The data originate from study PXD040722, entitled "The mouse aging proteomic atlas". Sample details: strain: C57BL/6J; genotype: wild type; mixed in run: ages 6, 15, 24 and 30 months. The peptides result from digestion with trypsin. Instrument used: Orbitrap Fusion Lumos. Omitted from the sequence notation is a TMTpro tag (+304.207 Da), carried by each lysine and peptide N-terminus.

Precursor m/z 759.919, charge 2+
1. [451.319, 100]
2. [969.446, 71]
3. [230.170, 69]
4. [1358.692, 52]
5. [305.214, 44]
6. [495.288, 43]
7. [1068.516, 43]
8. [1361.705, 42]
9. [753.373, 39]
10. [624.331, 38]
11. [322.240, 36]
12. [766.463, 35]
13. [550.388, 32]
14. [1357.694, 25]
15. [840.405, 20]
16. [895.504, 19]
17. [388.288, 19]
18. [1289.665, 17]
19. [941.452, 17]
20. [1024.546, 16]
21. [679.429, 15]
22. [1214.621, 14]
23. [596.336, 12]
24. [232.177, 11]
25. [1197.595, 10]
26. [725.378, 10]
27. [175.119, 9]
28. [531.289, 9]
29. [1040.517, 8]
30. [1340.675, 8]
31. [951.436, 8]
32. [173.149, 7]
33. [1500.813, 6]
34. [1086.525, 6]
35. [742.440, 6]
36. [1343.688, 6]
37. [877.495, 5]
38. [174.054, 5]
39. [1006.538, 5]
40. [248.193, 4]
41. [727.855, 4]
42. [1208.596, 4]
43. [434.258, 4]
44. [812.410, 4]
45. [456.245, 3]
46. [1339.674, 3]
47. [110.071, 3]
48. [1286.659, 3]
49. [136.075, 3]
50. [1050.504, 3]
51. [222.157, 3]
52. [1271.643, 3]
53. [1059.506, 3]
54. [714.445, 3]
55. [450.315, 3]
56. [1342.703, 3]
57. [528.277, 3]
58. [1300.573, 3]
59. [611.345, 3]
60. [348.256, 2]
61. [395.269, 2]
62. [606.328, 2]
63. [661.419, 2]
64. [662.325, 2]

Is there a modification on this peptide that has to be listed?
Yes, the peptide has oxidation to kynurenine on W1.

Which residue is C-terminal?
That is lysine (K).

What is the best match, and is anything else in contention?
W(kyn)EESEVK
Est. probability: 90%
Not ruled out: n/a

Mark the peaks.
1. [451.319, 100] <y1>
2. [969.446, 71] <b5>
3. [230.170, 69] <unassigned>
4. [1358.692, 52] <unassigned>
5. [305.214, 44] <cleaved tag>
6. [495.288, 43] <b1>
7. [1068.516, 43] <b6>
8. [1361.705, 42] <unassigned>
9. [753.373, 39] <b3>
10. [624.331, 38] <b2>
11. [322.240, 36] <unassigned>
12. [766.463, 35] <y4>
13. [550.388, 32] <y2>
14. [1357.694, 25] <unassigned>
15. [840.405, 20] <b4>
16. [895.504, 19] <y5>
17. [388.288, 19] <unassigned>
18. [1289.665, 17] <unassigned>
19. [941.452, 17] <a5>
20. [1024.546, 16] <y6>
21. [679.429, 15] <y3>
22. [1214.621, 14] <unassigned>
23. [596.336, 12] <a2>
24. [232.177, 11] <unassigned>
25. [1197.595, 10] <unassigned>
26. [725.378, 10] <a3>
27. [175.119, 9] <unassigned>
28. [531.289, 9] <unassigned>
29. [1040.517, 8] <a6>
30. [1340.675, 8] <unassigned>
31. [951.436, 8] <b5-H2O>
32. [173.149, 7] <unassigned>
33. [1500.813, 6] <unassigned>
34. [1086.525, 6] <unassigned>
35. [742.440, 6] <unassigned>
36. [1343.688, 6] <unassigned>
37. [877.495, 5] <y5-H2O>
38. [174.054, 5] <unassigned>
39. [1006.538, 5] <y6-H2O>
40. [248.193, 4] <unassigned>
41. [727.855, 4] <unassigned>
42. [1208.596, 4] <unassigned>
43. [434.258, 4] <unassigned>
44. [812.410, 4] <a4>
45. [456.245, 3] <unassigned>
46. [1339.674, 3] <unassigned>
47. [110.071, 3] <unassigned>
48. [1286.659, 3] <unassigned>
49. [136.075, 3] <unassigned>
50. [1050.504, 3] <b6-H2O>
51. [222.157, 3] <unassigned>
52. [1271.643, 3] <unassigned>
53. [1059.506, 3] <unassigned>
54. [714.445, 3] <unassigned>
55. [450.315, 3] <unassigned>
56. [1342.703, 3] <unassigned>
57. [528.277, 3] <unassigned>
58. [1300.573, 3] <unassigned>
59. [611.345, 3] <unassigned>
60. [348.256, 2] <unassigned>
61. [395.269, 2] <unassigned>
62. [606.328, 2] <unassigned>
63. [661.419, 2] <y3-H2O>
64. [662.325, 2] <unassigned>

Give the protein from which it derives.
AHNAK nucleoprotein (Ahnak, E9Q616), residues 5473 to 5479.